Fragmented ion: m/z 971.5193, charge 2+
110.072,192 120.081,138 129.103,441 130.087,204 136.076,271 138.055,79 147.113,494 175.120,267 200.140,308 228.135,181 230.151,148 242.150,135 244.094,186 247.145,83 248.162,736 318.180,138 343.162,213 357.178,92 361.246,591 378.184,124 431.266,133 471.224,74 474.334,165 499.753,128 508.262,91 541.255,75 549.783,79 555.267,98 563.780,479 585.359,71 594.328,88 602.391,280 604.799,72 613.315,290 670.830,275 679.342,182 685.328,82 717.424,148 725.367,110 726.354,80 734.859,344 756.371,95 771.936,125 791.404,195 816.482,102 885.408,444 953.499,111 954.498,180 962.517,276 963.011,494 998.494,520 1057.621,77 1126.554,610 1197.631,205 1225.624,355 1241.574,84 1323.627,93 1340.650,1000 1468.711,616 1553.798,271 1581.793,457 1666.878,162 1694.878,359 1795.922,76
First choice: NLGDREAELQVDQILTK - near certain, 99%
Chemical formula: C82H140N24O30
Precursor mass error: +3.8 ppm
Share of listed intensity explained: 84%
Bonds covered: 13 of 16
Protein: Laminin subunit alpha-3 (LAMA3, Q16787)
Species: Homo sapiens
Cleavage: one end was not made by the enzyme
Order taken from the database: N1-L2, G3-D4, R5-E6
Peak annotations: 147.113 is y(1) | 248.162 is y(2) | 361.246 is y(3) | 474.334 is y(4) | 602.391 is y(5) | 717.424 is y(6) | 816.482 is y(7) | 1057.621 is y(9) | 771.936 is y(13)++ | 228.135 is b(2) | 685.328 is b(6) | 756.371 is b(7) | 885.408 is b(8) | 998.494 is b(9) | 499.753 is b(9)++ | 1126.554 is b(10) | 563.780 is b(10)++ | 1225.624 is b(11) | 613.315 is b(11)++ | 1340.650 is b(12) | 670.830 is b(12)++ | 1468.711 is b(13) | 734.859 is b(13)++ | 1581.793 is b(14) | 791.404 is b(14)++ | 1694.878 is b(15) | 1795.922 is b(16) | 129.103 is y(1)-H2O | 130.087 is y(1)-NH3 | 230.151 is y(2)-H2O | 585.359 is y(5)-NH3 | 555.267 is b(10)-NH3++ | 604.799 is b(11)-NH3++ | 1323.627 is b(12)-NH3 | 200.140 is a(2) | 1197.631 is a(11) | 1553.798 is a(14) | 1666.878 is a(15) | 962.517 is precursor-H2O++ | 963.011 is precursor-NH3++ | 242.150 is LQ internal | 244.094 is DQ internal | 343.162 is QVD internal | 357.178 is DQI internal | 471.224 is QVDQ internal

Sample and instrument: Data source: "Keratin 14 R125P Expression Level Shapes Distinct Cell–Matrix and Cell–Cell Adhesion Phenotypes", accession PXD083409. The origin of the sample is Homo sapiens. The sample: material: integrin adhesion complexes from keratinocytes; time: 72 h culture; extract: DTBP-crosslinked integrin adhesion complex isolation, in-gel trypsin digestion. The protein sample was treated with trypsin for digestion. Mass spectrometer used: Q Exactive HF.